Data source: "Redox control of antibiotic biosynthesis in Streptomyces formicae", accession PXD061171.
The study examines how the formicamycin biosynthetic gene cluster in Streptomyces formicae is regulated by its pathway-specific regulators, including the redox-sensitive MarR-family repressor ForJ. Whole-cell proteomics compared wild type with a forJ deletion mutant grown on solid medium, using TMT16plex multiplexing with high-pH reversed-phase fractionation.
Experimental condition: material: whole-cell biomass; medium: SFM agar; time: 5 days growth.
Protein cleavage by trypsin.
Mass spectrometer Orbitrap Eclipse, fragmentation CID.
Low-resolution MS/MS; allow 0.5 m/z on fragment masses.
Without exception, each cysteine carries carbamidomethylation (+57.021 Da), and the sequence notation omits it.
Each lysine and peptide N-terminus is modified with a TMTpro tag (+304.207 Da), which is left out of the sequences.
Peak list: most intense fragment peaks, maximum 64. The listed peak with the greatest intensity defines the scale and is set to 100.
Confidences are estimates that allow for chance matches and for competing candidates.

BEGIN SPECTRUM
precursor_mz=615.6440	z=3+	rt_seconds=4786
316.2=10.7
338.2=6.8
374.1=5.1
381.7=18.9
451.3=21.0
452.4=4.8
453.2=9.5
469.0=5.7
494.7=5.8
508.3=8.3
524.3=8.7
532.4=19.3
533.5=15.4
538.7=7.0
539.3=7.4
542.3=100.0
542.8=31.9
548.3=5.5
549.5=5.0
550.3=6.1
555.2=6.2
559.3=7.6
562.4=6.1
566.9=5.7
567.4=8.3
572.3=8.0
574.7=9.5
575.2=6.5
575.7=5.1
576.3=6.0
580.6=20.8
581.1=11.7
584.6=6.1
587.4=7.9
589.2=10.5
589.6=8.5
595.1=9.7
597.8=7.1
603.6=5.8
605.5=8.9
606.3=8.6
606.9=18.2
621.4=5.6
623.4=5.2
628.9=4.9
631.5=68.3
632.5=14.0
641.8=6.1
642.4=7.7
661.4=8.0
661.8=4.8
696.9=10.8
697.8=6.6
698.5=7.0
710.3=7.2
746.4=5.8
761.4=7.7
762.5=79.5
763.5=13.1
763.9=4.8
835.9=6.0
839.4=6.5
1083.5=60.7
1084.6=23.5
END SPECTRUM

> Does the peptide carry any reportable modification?
None to report.

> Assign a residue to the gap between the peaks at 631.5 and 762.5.
The spacing of 131.0 matches methionine (M), whose residue mass is 131.0.

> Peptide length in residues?
It contains 13 residues.

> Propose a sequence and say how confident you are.
VQVMPFEDAADYR
Estimated confidence: firm, 99%
Other possibilities: none close

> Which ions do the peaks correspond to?
b3(2+) at 316.2, y2 at 338.2, b4(2+) at 381.7, y3 at 453.2, y4 at 524.3, b2 at 532.4, y9(2+) at 542.3, b3 at 631.5, b3 iso1 at 632.5, b9(2+) at 661.4, b10(2+) at 696.9, y6 at 710.3, b4 at 762.5, b4 iso1 at 763.5, y7 at 839.4, y9 at 1083.5, y9 iso1 at 1084.6

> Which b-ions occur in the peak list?
b2, b3, b4, b9 and b10.